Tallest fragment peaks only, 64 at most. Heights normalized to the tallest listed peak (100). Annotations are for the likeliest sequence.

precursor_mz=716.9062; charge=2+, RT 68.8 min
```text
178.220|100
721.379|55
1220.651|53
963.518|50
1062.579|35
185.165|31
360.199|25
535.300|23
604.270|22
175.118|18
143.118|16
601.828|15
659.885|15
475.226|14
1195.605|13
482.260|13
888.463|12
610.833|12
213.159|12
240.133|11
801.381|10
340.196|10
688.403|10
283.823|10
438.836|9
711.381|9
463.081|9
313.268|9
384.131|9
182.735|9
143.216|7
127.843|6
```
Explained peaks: 721.379 (y5); 1220.651 (y9); 963.518 (y6); 1062.579 (y7); 185.165 (a2); 535.300 (y4); 175.118 (y1); 601.828 (y9-H2O++); 482.260 (y6++); 610.833 (y9++); 213.159 (b2)
Top hit: VLGTVK[+114.0429]WFNVR
How sure: 99%
Modified residues: a diglycine remnant of ubiquitin on K6 | Elemental formula: C67H105N19O16 | Theoretical neutral mass: 1431.7987 Da | Precursor mass error: -0.6 ppm | Intensity explained: 49% | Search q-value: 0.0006 | Neutral mass: 1431.798 Da | Residues the ladder does not order: V1-L2, G3-T4, F8-V10

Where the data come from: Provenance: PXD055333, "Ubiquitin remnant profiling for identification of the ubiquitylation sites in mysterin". The sample material stems from Homo sapiens. Experimental condition: strain: HEK293T; material: cells; genotype: mysterin wild type overexpression; extract: K-ε-GG ubiquitin remnant peptide enrichment. The protein sample was treated with trypsin for digestion. Data were collected with HCD fragmentation on Orbitrap Fusion Lumos.